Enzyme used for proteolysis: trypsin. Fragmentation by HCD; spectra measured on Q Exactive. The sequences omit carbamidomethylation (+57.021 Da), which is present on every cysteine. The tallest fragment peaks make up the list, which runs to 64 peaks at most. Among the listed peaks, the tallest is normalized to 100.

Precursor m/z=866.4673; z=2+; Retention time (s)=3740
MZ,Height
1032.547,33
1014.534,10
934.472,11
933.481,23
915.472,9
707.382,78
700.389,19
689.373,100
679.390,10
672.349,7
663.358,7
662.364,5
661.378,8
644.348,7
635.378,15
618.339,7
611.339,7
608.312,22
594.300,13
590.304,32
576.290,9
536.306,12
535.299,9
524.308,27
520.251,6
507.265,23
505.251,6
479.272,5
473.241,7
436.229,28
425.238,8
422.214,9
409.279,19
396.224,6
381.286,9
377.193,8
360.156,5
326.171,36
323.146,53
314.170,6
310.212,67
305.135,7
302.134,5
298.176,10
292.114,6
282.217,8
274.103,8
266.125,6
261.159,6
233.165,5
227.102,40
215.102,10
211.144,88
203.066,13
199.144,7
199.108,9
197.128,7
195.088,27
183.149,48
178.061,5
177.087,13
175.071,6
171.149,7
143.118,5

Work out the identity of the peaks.
171.149: int(VV-CO)
175.071: int(DS-CO)
177.087: y2
183.149: int(PL-CO)
195.088: b2
197.128: int(VP)
199.108: int(PE-CO)
199.144: int(VV)
203.066: int(DS)
211.144: int(PL)
215.102: int(VD)
227.102: int(PE)
266.125: int(HQ)
274.103: y3-H2O
292.114: y3
298.176: int(TVP)
302.134: int(VDS)
305.135: b3-H2O
310.212: int(VPL)
314.170: int(VVD)
323.146: b3
326.171: int(VPE)
409.279: int(VPLV)
425.238: int(VPEV)
436.229: b4
479.272: a5
507.265: b5
524.308: int(PLVVD)
536.306: int(PEVPL)
590.304: b6-H2O
608.312: b6
611.339: int(PLVVDS)
635.378: int(PEVPLV)
679.390: a7
689.373: b7-H2O
700.389: y7
707.382: b7
915.472: b9-H2O
933.481: b9
1014.534: b10-H2O
1032.547: b10

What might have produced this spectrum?
GHQIATVPEVPLVVDSA (99%)

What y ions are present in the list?
y2, y3 and y7.

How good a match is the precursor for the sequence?
Against the calculated m/z of 866.4674, the error is -0.1 ppm.